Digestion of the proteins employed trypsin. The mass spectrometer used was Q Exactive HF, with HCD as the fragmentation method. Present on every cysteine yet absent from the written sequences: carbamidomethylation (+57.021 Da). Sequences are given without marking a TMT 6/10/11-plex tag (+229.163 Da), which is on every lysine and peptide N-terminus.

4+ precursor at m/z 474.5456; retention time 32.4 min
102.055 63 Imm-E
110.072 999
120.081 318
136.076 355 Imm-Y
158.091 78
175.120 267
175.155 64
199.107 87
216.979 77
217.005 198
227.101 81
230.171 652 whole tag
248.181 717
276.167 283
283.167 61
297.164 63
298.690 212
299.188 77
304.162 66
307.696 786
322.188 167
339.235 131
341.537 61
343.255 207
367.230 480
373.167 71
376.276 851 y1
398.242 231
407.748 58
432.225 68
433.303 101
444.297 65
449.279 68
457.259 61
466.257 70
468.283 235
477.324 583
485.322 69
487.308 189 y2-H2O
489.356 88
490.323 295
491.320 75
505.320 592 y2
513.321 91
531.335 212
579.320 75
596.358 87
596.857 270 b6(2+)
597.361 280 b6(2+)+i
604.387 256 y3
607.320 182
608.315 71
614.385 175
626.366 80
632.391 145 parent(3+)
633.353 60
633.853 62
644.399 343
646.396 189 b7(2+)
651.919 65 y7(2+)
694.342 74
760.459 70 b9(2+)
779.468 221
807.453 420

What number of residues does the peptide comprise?
10 residues long.

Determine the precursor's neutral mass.
Multiplying (m/z − 1.00728) by 4 gives a neutral mass of 1894.153 Da.

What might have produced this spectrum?
1) YLSQKNVVEK 98%

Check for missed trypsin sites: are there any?
1 in total, after K5.